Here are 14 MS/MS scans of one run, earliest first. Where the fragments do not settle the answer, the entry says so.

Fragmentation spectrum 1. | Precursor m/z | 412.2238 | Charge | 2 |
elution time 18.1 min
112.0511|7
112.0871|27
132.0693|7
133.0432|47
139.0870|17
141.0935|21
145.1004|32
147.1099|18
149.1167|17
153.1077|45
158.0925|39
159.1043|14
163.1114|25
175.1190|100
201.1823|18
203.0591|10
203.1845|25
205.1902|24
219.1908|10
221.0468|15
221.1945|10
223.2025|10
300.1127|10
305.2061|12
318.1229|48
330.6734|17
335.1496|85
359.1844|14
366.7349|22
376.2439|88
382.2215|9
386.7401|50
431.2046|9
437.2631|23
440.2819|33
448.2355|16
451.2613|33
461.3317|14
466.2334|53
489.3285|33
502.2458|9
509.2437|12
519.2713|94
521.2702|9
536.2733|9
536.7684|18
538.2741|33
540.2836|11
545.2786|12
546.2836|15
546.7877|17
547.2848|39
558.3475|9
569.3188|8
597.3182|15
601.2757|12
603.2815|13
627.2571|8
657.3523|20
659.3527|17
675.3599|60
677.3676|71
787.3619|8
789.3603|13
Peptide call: unidentified

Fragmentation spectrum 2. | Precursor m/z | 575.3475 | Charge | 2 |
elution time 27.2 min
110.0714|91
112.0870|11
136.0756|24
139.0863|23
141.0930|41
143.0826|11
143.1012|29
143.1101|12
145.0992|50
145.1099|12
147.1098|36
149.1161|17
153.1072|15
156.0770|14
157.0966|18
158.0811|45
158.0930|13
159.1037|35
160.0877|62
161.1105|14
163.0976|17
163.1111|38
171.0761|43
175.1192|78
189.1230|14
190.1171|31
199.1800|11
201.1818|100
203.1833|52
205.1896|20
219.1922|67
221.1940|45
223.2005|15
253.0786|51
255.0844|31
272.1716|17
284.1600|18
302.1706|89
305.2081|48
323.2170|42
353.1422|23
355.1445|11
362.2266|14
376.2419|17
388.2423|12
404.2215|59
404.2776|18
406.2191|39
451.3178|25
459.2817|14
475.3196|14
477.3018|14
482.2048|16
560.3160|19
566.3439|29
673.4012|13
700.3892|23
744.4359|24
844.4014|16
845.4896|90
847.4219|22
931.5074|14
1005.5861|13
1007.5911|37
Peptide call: [+304.2054]-TAISAINR, medium
Annotation:
110.0714|91 = ?
112.0870|11 = imm(R-NH3)
136.0756|24 = ?
139.0863|23 = ?
141.0930|41 = ?
143.0826|11 = ?
143.1012|29 = ?
143.1101|12 = ?
145.0992|50 = ?
145.1099|12 = ?
147.1098|36 = ?
149.1161|17 = ?
153.1072|15 = ?
156.0770|14 = ?
157.0966|18 = ?
158.0811|45 = ?
158.0930|13 = y1-NH3
159.1037|35 = ?
160.0877|62 = ?
161.1105|14 = ?
163.0976|17 = ?
163.1111|38 = ?
171.0761|43 = ?
175.1192|78 = y1
189.1230|14 = ?
190.1171|31 = ?
199.1800|11 = ?
201.1818|100 = ?
203.1833|52 = ?
205.1896|20 = ?
219.1922|67 = ?
221.1940|45 = ?
223.2005|15 = ?
253.0786|51 = ?
255.0844|31 = ?
272.1716|17 = ?
284.1600|18 = ?
302.1706|89 = ?
305.2081|48 = ?
323.2170|42 = ?
353.1422|23 = ?
355.1445|11 = ?
362.2266|14 = ?
376.2419|17 = ?
388.2423|12 = ?
404.2215|59 = ?
404.2776|18 = ?
406.2191|39 = ?
451.3178|25 = ?
459.2817|14 = ?
475.3196|14 = ?
477.3018|14 = b2
482.2048|16 = ?
560.3160|19 = y5
566.3439|29 = prec-H2O++
673.4012|13 = y6
700.3892|23 = ?
744.4359|24 = y7
844.4014|16 = ?
845.4896|90 = ?
847.4219|22 = ?
931.5074|14 = ?
1005.5861|13 = ?
1007.5911|37 = ?

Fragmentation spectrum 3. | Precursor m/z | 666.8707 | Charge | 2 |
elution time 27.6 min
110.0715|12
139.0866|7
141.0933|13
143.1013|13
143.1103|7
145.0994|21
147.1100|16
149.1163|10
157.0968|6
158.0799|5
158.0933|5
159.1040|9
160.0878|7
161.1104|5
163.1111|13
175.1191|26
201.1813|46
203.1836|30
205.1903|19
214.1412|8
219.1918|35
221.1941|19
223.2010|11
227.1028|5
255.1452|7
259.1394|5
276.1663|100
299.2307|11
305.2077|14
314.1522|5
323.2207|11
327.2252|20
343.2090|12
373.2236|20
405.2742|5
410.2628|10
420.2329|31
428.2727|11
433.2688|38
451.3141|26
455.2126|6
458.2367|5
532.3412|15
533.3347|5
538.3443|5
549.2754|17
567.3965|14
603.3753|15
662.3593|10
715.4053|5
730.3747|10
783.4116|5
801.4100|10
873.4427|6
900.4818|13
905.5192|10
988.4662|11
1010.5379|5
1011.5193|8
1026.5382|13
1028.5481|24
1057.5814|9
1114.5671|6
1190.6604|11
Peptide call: [+304.2054]-QVAPELDTR, medium
Annotation:
110.0715|12 = ?
139.0866|7 = ?
141.0933|13 = ?
143.1013|13 = ?
143.1103|7 = ?
145.0994|21 = ?
147.1100|16 = ?
149.1163|10 = ?
157.0968|6 = ?
158.0799|5 = ?
158.0933|5 = y1-NH3
159.1040|9 = ?
160.0878|7 = ?
161.1104|5 = ?
163.1111|13 = ?
175.1191|26 = y1
201.1813|46 = ?
203.1836|30 = ?
205.1903|19 = ?
214.1412|8 = ?
219.1918|35 = ?
221.1941|19 = ?
223.2010|11 = ?
227.1028|5 = ?
255.1452|7 = ?
259.1394|5 = y2-NH3
276.1663|100 = y2
299.2307|11 = ?
305.2077|14 = ?
314.1522|5 = ?
323.2207|11 = ?
327.2252|20 = ?
343.2090|12 = ?
373.2236|20 = ?
405.2742|5 = a1
410.2628|10 = ?
420.2329|31 = ?
428.2727|11 = ?
433.2688|38 = b1
451.3141|26 = ?
455.2126|6 = PELD internal
458.2367|5 = ?
532.3412|15 = b2
533.3347|5 = ?
538.3443|5 = ?
549.2754|17 = ?
567.3965|14 = ?
603.3753|15 = b3
662.3593|10 = ?
715.4053|5 = ?
730.3747|10 = y6
783.4116|5 = ?
801.4100|10 = y7
873.4427|6 = ?
900.4818|13 = y8
905.5192|10 = ?
988.4662|11 = ?
1010.5379|5 = ?
1011.5193|8 = ?
1026.5382|13 = ?
1028.5481|24 = ?
1057.5814|9 = b7
1114.5671|6 = ?
1190.6604|11 = ?

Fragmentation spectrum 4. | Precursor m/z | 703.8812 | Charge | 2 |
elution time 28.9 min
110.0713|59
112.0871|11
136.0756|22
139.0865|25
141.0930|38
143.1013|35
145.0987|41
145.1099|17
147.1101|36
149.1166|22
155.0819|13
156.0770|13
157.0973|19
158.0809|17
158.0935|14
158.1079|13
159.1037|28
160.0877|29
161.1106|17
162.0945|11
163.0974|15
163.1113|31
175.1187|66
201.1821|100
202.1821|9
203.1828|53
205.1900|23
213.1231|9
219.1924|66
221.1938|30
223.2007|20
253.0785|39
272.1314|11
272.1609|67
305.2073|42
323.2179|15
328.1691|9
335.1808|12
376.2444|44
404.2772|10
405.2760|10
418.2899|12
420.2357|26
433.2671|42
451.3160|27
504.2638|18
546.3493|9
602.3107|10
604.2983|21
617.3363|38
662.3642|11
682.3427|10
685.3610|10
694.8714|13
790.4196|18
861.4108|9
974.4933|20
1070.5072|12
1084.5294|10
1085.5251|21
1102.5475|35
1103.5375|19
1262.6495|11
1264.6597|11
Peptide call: [+304.2054]-QLEDLNTNR, low
Annotation:
110.0713|59 = ?
112.0871|11 = imm(R-NH3)
136.0756|22 = ?
139.0865|25 = ?
141.0930|38 = ?
143.1013|35 = ?
145.0987|41 = ?
145.1099|17 = ?
147.1101|36 = ?
149.1166|22 = ?
155.0819|13 = ?
156.0770|13 = ?
157.0973|19 = ?
158.0809|17 = ?
158.0935|14 = y1-NH3
158.1079|13 = ?
159.1037|28 = ?
160.0877|29 = ?
161.1106|17 = ?
162.0945|11 = ?
163.0974|15 = ?
163.1113|31 = ?
175.1187|66 = y1
201.1821|100 = ?
202.1821|9 = ?
203.1828|53 = ?
205.1900|23 = ?
213.1231|9 = ?
219.1924|66 = ?
221.1938|30 = ?
223.2007|20 = ?
253.0785|39 = ?
272.1314|11 = y2-NH3
272.1609|67 = ?
305.2073|42 = ?
323.2179|15 = ?
328.1691|9 = ?
335.1808|12 = ?
376.2444|44 = ?
404.2772|10 = ?
405.2760|10 = a1
418.2899|12 = ?
420.2357|26 = ?
433.2671|42 = b1
451.3160|27 = ?
504.2638|18 = ?
546.3493|9 = b2
602.3107|10 = ?
604.2983|21 = ?
617.3363|38 = y5
662.3642|11 = ?
682.3427|10 = ?
685.3610|10 = ?
694.8714|13 = prec-H2O++
790.4196|18 = b4
861.4108|9 = y7
974.4933|20 = y8
1070.5072|12 = ?
1084.5294|10 = ?
1085.5251|21 = ?
1102.5475|35 = ?
1103.5375|19 = ?
1262.6495|11 = ?
1264.6597|11 = ?

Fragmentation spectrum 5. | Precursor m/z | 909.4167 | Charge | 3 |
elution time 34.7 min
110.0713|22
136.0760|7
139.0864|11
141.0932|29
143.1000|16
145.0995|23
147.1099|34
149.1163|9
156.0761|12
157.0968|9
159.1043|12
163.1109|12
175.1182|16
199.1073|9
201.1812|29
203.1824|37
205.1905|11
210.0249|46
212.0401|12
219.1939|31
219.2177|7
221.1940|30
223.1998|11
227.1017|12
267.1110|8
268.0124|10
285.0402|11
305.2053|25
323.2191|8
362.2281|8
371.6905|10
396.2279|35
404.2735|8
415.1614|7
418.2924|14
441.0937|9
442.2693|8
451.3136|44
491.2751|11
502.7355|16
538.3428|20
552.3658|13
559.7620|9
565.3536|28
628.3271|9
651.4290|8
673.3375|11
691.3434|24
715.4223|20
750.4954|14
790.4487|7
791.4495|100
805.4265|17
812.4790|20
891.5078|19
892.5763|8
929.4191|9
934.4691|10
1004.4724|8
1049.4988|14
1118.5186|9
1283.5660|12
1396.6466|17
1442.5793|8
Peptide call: no confident match

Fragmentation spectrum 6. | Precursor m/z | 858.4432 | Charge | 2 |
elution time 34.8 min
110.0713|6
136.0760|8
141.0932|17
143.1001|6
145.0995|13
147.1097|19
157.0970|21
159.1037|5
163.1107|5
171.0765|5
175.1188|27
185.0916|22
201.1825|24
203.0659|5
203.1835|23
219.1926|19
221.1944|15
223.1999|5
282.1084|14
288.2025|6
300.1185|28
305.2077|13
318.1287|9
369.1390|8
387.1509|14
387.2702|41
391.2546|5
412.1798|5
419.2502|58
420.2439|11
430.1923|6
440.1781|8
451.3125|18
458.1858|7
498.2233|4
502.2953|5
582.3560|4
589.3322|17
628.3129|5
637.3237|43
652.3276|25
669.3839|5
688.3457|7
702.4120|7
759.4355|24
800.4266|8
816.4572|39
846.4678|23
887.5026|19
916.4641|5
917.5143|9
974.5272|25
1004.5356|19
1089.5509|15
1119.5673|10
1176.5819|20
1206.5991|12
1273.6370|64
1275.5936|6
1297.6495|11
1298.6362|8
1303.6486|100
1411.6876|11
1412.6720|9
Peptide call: [+304.2054]-NPGDLDMSMK[+304.2054], medium
Annotation:
110.0713|6 = ?
136.0760|8 = ?
141.0932|17 = ?
143.1001|6 = ?
145.0995|13 = ?
147.1097|19 = ?
157.0970|21 = ?
159.1037|5 = ?
163.1107|5 = ?
171.0765|5 = ?
175.1188|27 = ?
185.0916|22 = ?
201.1825|24 = ?
203.0659|5 = ?
203.1835|23 = ?
219.1926|19 = ?
221.1944|15 = ?
223.1999|5 = ?
282.1084|14 = ?
288.2025|6 = ?
300.1185|28 = ?
305.2077|13 = tag ion
318.1287|9 = ?
369.1390|8 = ?
387.1509|14 = ?
387.2702|41 = ?
391.2546|5 = a1
412.1798|5 = ?
419.2502|58 = b1
420.2439|11 = ?
430.1923|6 = ?
440.1781|8 = ?
451.3125|18 = y1
458.1858|7 = ?
498.2233|4 = ?
502.2953|5 = ?
582.3560|4 = y2
589.3322|17 = ?
628.3129|5 = ?
637.3237|43 = ?
652.3276|25 = ?
669.3839|5 = y3
688.3457|7 = b4
702.4120|7 = ?
759.4355|24 = ?
800.4266|8 = y4
816.4572|39 = ?
846.4678|23 = ?
887.5026|19 = ?
916.4641|5 = b6
917.5143|9 = ?
974.5272|25 = ?
1004.5356|19 = ?
1089.5509|15 = ?
1119.5673|10 = ?
1176.5819|20 = ?
1206.5991|12 = ?
1273.6370|64 = ?
1275.5936|6 = ?
1297.6495|11 = y9
1298.6362|8 = ?
1303.6486|100 = ?
1411.6876|11 = ?
1412.6720|9 = ?

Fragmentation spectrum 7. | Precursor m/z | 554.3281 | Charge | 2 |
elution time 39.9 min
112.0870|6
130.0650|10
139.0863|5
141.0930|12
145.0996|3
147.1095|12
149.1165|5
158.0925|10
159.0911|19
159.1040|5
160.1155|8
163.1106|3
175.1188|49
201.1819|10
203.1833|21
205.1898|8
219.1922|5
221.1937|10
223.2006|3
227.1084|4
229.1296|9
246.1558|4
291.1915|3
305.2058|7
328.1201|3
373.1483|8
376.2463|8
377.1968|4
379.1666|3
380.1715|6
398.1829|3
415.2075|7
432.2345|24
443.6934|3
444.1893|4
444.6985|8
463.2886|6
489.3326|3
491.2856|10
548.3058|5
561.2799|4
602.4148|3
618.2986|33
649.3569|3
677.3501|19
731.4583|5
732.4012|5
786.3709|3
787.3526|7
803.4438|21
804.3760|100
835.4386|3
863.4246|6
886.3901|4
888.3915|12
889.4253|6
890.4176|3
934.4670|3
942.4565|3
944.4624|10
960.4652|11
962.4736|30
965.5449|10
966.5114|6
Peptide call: [+304.2054]-ALLEMAR, medium
Annotation:
112.0870|6 = imm(R-NH3)
130.0650|10 = ?
139.0863|5 = ?
141.0930|12 = ?
145.0996|3 = ?
147.1095|12 = ?
149.1165|5 = ?
158.0925|10 = y1-NH3
159.0911|19 = ?
159.1040|5 = ?
160.1155|8 = ?
163.1106|3 = ?
175.1188|49 = y1
201.1819|10 = ?
203.1833|21 = ?
205.1898|8 = ?
219.1922|5 = ?
221.1937|10 = ?
223.2006|3 = ?
227.1084|4 = ?
229.1296|9 = y2-NH3
246.1558|4 = y2
291.1915|3 = ?
305.2058|7 = ?
328.1201|3 = ?
373.1483|8 = ?
376.2463|8 = b1
377.1968|4 = y3
379.1666|3 = ?
380.1715|6 = ?
398.1829|3 = ?
415.2075|7 = ?
432.2345|24 = ?
443.6934|3 = ?
444.1893|4 = ?
444.6985|8 = ?
463.2886|6 = ?
489.3326|3 = b2
491.2856|10 = ?
548.3058|5 = ?
561.2799|4 = ?
602.4148|3 = b3
618.2986|33 = ?
649.3569|3 = ?
677.3501|19 = ?
731.4583|5 = b4
732.4012|5 = y6
786.3709|3 = ?
787.3526|7 = ?
803.4438|21 = ?
804.3760|100 = ?
835.4386|3 = ?
863.4246|6 = ?
886.3901|4 = ?
888.3915|12 = ?
889.4253|6 = ?
890.4176|3 = ?
934.4670|3 = ?
942.4565|3 = ?
944.4624|10 = ?
960.4652|11 = ?
962.4736|30 = ?
965.5449|10 = ?
966.5114|6 = ?

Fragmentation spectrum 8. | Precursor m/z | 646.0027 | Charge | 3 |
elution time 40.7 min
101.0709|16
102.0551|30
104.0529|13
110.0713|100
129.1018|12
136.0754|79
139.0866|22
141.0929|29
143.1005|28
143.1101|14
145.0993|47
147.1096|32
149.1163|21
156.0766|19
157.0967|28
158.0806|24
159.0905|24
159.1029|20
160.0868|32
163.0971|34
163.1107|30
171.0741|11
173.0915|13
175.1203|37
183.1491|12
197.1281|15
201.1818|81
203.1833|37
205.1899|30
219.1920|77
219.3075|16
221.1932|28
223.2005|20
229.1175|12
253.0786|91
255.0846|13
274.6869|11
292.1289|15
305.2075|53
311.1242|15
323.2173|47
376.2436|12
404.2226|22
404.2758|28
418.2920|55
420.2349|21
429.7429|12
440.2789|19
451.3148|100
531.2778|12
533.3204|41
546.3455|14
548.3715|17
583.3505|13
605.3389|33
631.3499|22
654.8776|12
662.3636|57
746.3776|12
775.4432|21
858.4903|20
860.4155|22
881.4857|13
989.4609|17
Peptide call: [+304.2054]-IDELTAENDNLTQR, high
Annotation:
101.0709|16 = imm(Q)
102.0551|30 = imm(E)
104.0529|13 = ?
110.0713|100 = ?
129.1018|12 = ?
136.0754|79 = ?
139.0866|22 = ?
141.0929|29 = ?
143.1005|28 = ?
143.1101|14 = ?
145.0993|47 = ?
147.1096|32 = ?
149.1163|21 = ?
156.0766|19 = ?
157.0967|28 = ?
158.0806|24 = ?
159.0905|24 = ?
159.1029|20 = ?
160.0868|32 = ?
163.0971|34 = ?
163.1107|30 = ?
171.0741|11 = ?
173.0915|13 = ?
175.1203|37 = y1
183.1491|12 = ?
197.1281|15 = ?
201.1818|81 = ?
203.1833|37 = ?
205.1899|30 = ?
219.1920|77 = ?
219.3075|16 = ?
221.1932|28 = ?
223.2005|20 = ?
229.1175|12 = ?
253.0786|91 = ?
255.0846|13 = ?
274.6869|11 = ?
292.1289|15 = ?
305.2075|53 = ?
311.1242|15 = ?
323.2173|47 = ?
376.2436|12 = ?
404.2226|22 = y3
404.2758|28 = ?
418.2920|55 = b1
420.2349|21 = ?
429.7429|12 = ?
440.2789|19 = ?
451.3148|100 = ?
531.2778|12 = ?
533.3204|41 = b2
546.3455|14 = ?
548.3715|17 = ?
583.3505|13 = ?
605.3389|33 = ?
631.3499|22 = y5
654.8776|12 = ?
662.3636|57 = b3
746.3776|12 = y6
775.4432|21 = b4
858.4903|20 = b5-H2O
860.4155|22 = y7
881.4857|13 = ?
989.4609|17 = y8

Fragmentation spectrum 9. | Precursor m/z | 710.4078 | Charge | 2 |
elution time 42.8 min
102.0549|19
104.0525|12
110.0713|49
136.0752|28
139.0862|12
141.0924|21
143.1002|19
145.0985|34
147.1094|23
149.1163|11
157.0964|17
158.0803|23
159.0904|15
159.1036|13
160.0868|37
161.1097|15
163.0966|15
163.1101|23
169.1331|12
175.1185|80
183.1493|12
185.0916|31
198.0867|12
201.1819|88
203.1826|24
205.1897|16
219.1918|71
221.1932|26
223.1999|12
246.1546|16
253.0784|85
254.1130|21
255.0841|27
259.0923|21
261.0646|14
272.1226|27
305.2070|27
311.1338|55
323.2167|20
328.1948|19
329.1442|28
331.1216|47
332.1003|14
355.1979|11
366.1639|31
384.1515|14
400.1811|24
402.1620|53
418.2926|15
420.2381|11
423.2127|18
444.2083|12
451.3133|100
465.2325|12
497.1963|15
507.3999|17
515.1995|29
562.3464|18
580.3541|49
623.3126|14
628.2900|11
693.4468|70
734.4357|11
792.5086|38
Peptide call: [+42.0106]-AASGADLVLEK[+304.2054], high
Annotation:
102.0549|19 = imm(E)
104.0525|12 = ?
110.0713|49 = ?
136.0752|28 = ?
139.0862|12 = ?
141.0924|21 = ?
143.1002|19 = ?
145.0985|34 = ?
147.1094|23 = ?
149.1163|11 = ?
157.0964|17 = a2
158.0803|23 = ?
159.0904|15 = ?
159.1036|13 = ?
160.0868|37 = ?
161.1097|15 = ?
163.0966|15 = ?
163.1101|23 = ?
169.1331|12 = ?
175.1185|80 = ?
183.1493|12 = ?
185.0916|31 = b2
198.0867|12 = ?
201.1819|88 = ?
203.1826|24 = ?
205.1897|16 = ?
219.1918|71 = ?
221.1932|26 = ?
223.1999|12 = ?
246.1546|16 = ?
253.0784|85 = ?
254.1130|21 = b3-H2O
255.0841|27 = ?
259.0923|21 = ?
261.0646|14 = ?
272.1226|27 = b3
305.2070|27 = ?
311.1338|55 = b4-H2O
323.2167|20 = ?
328.1948|19 = ?
329.1442|28 = b4
331.1216|47 = SGAD internal
332.1003|14 = ?
355.1979|11 = ?
366.1639|31 = ?
384.1515|14 = ?
400.1811|24 = b5
402.1620|53 = ?
418.2926|15 = ?
420.2381|11 = ?
423.2127|18 = ?
444.2083|12 = ?
451.3133|100 = y1
465.2325|12 = ?
497.1963|15 = b6-H2O
507.3999|17 = ?
515.1995|29 = b6
562.3464|18 = y2-H2O
580.3541|49 = y2
623.3126|14 = ?
628.2900|11 = b7
693.4468|70 = y3
734.4357|11 = ?
792.5086|38 = y4

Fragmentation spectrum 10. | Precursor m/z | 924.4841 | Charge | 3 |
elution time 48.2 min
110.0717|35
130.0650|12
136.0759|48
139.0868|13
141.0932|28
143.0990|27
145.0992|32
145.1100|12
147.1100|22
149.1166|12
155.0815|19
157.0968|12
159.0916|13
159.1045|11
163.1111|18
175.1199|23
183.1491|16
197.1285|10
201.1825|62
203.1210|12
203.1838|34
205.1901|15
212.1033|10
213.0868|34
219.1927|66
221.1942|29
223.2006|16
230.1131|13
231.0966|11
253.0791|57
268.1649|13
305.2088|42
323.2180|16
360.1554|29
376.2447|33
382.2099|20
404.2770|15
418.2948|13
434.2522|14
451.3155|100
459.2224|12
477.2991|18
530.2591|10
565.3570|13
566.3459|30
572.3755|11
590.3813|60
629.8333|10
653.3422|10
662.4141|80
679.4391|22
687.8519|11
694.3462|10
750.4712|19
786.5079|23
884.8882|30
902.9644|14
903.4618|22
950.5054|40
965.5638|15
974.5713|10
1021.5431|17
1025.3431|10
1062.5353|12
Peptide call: [+304.2054]-ATLPVGMDDTSLTEASQALDK[+304.2054], high
Annotation:
110.0717|35 = ?
130.0650|12 = ?
136.0759|48 = ?
139.0868|13 = ?
141.0932|28 = ?
143.0990|27 = ?
145.0992|32 = ?
145.1100|12 = ?
147.1100|22 = ?
149.1166|12 = ?
155.0815|19 = ?
157.0968|12 = ?
159.0916|13 = ?
159.1045|11 = ?
163.1111|18 = ?
175.1199|23 = ?
183.1491|16 = ?
197.1285|10 = ?
201.1825|62 = ?
203.1210|12 = ?
203.1838|34 = ?
205.1901|15 = ?
212.1033|10 = ?
213.0868|34 = ?
219.1927|66 = ?
221.1942|29 = ?
223.2006|16 = ?
230.1131|13 = ?
231.0966|11 = ?
253.0791|57 = ?
268.1649|13 = ?
305.2088|42 = ?
323.2180|16 = ?
360.1554|29 = ?
376.2447|33 = b1
382.2099|20 = ?
404.2770|15 = ?
418.2948|13 = ?
434.2522|14 = ?
451.3155|100 = y1
459.2224|12 = ?
477.2991|18 = b2
530.2591|10 = ?
565.3570|13 = ?
566.3459|30 = y2
572.3755|11 = b3-H2O
590.3813|60 = b3
629.8333|10 = ?
653.3422|10 = ?
662.4141|80 = y3-NH3
679.4391|22 = y3
687.8519|11 = ?
694.3462|10 = ?
750.4712|19 = y4
786.5079|23 = b5
884.8882|30 = ?
902.9644|14 = ?
903.4618|22 = ?
950.5054|40 = ?
965.5638|15 = y6
974.5713|10 = b7
1021.5431|17 = ?
1025.3431|10 = ?
1062.5353|12 = ?

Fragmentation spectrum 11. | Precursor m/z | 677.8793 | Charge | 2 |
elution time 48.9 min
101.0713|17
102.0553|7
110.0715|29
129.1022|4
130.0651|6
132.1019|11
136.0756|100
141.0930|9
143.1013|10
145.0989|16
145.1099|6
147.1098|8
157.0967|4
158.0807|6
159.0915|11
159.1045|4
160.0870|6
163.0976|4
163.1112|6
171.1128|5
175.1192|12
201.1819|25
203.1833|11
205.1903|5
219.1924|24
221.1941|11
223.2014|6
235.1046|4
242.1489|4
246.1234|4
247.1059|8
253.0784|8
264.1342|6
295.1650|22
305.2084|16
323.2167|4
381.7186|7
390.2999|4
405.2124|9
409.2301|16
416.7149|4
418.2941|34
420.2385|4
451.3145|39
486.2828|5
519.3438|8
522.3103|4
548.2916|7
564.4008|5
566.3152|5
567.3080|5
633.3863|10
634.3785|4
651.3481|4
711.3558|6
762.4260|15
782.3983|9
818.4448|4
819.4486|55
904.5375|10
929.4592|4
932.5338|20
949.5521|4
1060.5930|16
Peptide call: unknown

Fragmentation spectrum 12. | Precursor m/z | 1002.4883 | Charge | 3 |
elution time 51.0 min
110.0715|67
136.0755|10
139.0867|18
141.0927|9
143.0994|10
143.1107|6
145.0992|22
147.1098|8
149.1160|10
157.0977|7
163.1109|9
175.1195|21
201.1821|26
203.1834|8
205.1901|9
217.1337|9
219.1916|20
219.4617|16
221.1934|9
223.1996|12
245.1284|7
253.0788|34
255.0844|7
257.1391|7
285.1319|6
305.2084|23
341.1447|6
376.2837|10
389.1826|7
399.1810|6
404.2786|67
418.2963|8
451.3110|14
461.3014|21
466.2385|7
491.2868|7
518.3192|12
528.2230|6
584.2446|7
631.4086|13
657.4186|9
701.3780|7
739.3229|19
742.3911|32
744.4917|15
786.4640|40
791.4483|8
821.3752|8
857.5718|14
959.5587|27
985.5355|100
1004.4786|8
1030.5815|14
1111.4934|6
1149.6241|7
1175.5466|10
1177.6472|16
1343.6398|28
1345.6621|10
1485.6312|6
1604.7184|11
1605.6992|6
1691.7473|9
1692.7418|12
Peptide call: [+304.2054]-VGPVEPFFHSTC[+57.0215]PAGNFDYIYQR, high
Annotation:
110.0715|67 = imm(H)
136.0755|10 = imm(Y)
139.0867|18 = ?
141.0927|9 = ?
143.0994|10 = ?
143.1107|6 = ?
145.0992|22 = ?
147.1098|8 = ?
149.1160|10 = ?
157.0977|7 = ?
163.1109|9 = ?
175.1195|21 = y1
201.1821|26 = ?
203.1834|8 = ?
205.1901|9 = ?
217.1337|9 = ?
219.1916|20 = ?
219.4617|16 = ?
221.1934|9 = ?
223.1996|12 = ?
245.1284|7 = ?
253.0788|34 = ?
255.0844|7 = ?
257.1391|7 = ?
285.1319|6 = ?
305.2084|23 = ?
341.1447|6 = ?
376.2837|10 = a1
389.1826|7 = ?
399.1810|6 = ?
404.2786|67 = b1
418.2963|8 = ?
451.3110|14 = ?
461.3014|21 = b2
466.2385|7 = y3
491.2868|7 = ?
518.3192|12 = ?
528.2230|6 = ?
584.2446|7 = ?
631.4086|13 = ?
657.4186|9 = b4
701.3780|7 = b10++
739.3229|19 = ?
742.3911|32 = y5
744.4917|15 = ?
786.4640|40 = b5
791.4483|8 = ?
821.3752|8 = ?
857.5718|14 = ?
959.5587|27 = ?
985.5355|100 = ?
1004.4786|8 = y7
1030.5815|14 = b7
1111.4934|6 = ?
1149.6241|7 = ?
1175.5466|10 = y9
1177.6472|16 = b8
1343.6398|28 = y11
1345.6621|10 = ?
1485.6312|6 = y12-H2O
1604.7184|11 = y13
1605.6992|6 = ?
1691.7473|9 = y14
1692.7418|12 = y14 13C

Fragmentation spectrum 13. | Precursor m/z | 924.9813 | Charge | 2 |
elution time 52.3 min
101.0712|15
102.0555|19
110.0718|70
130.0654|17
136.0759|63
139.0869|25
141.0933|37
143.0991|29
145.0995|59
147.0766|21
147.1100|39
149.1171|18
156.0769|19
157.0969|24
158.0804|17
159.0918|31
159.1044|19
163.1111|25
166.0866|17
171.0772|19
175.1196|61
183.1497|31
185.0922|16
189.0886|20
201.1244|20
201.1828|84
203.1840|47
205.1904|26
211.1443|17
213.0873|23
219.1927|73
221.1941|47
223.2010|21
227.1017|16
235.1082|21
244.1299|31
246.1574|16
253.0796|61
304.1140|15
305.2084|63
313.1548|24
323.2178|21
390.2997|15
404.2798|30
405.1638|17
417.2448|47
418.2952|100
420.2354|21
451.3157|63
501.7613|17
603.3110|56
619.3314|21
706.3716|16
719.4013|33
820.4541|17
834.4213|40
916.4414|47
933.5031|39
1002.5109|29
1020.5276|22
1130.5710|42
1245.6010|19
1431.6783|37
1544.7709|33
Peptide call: [+304.2054]-LWDTLPTDADLER, fairly high
Annotation:
101.0712|15 = ?
102.0555|19 = imm(E)
110.0718|70 = ?
130.0654|17 = ?
136.0759|63 = ?
139.0869|25 = ?
141.0933|37 = ?
143.0991|29 = ?
145.0995|59 = ?
147.0766|21 = ?
147.1100|39 = ?
149.1171|18 = ?
156.0769|19 = ?
157.0969|24 = ?
158.0804|17 = ?
159.0918|31 = imm(W)
159.1044|19 = ?
163.1111|25 = ?
166.0866|17 = ?
171.0772|19 = ?
175.1196|61 = y1
183.1497|31 = ?
185.0922|16 = ?
189.0886|20 = ?
201.1244|20 = ?
201.1828|84 = ?
203.1840|47 = ?
205.1904|26 = ?
211.1443|17 = ?
213.0873|23 = ?
219.1927|73 = ?
221.1941|47 = ?
223.2010|21 = ?
227.1017|16 = ?
235.1082|21 = ?
244.1299|31 = ?
246.1574|16 = ?
253.0796|61 = ?
304.1140|15 = ?
305.2084|63 = ?
313.1548|24 = ?
323.2178|21 = ?
390.2997|15 = a1
404.2798|30 = ?
405.1638|17 = ?
417.2448|47 = y3
418.2952|100 = b1
420.2354|21 = ?
451.3157|63 = ?
501.7613|17 = ?
603.3110|56 = y5
619.3314|21 = ?
706.3716|16 = ?
719.4013|33 = b3
820.4541|17 = b4
834.4213|40 = ?
916.4414|47 = y8
933.5031|39 = ?
1002.5109|29 = ?
1020.5276|22 = ?
1130.5710|42 = y10
1245.6010|19 = y11
1431.6783|37 = y12
1544.7709|33 = ?

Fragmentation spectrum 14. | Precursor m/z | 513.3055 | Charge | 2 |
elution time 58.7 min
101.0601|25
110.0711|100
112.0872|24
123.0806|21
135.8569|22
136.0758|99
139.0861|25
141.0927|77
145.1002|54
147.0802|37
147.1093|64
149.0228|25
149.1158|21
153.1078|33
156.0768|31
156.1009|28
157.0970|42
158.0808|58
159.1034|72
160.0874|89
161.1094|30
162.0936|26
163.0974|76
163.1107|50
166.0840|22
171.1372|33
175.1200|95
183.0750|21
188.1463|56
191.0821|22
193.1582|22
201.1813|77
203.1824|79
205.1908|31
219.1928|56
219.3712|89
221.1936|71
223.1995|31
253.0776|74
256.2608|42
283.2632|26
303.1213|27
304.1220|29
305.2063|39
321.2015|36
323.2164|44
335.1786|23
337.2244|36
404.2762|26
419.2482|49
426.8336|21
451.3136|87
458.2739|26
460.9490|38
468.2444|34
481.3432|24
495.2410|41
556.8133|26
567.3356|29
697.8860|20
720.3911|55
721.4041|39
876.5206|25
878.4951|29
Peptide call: unknown

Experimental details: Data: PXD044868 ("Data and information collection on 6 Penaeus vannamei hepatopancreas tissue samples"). Taxonomy: Penaeus vannamei. The sample: material: hepatopancreas; treatment: white spot syndrome virus infection; time: 12 h post infection. Protease: trypsin. The experiment used Q Exactive HF as its mass spectrometer.